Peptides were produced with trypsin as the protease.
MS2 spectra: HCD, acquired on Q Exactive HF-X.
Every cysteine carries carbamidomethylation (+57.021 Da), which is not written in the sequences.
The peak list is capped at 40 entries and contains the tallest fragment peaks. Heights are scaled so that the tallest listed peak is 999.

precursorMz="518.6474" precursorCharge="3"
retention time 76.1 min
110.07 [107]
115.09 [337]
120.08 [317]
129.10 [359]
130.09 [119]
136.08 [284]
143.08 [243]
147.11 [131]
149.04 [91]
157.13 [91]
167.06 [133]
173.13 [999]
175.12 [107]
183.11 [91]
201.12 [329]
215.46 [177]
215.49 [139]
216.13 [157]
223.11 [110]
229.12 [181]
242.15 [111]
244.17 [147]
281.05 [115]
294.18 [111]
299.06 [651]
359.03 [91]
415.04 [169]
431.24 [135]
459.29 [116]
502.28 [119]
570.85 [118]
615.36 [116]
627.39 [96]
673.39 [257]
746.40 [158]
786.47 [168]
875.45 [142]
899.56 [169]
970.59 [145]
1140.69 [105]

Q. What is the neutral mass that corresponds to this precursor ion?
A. Neutral mass = 3 × (m/z − 1.00728) = 1552.920 Da.

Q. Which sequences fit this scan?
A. AASAIGLALLDVSKPK - almost certain, 99%

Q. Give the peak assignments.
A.
  115.09 a(2)
  129.10 y(1)-H2O
  130.09 y(1)-NH3
  143.08 b(2)
  147.11 y(1)
  242.15 internal-AIG
  244.17 y(2)
  459.29 y(4)
  570.85 y(11)++
  627.39 y(12)++
  673.39 y(6)
  786.47 y(7)
  899.56 y(8)
  970.59 y(9)
  1140.69 y(11)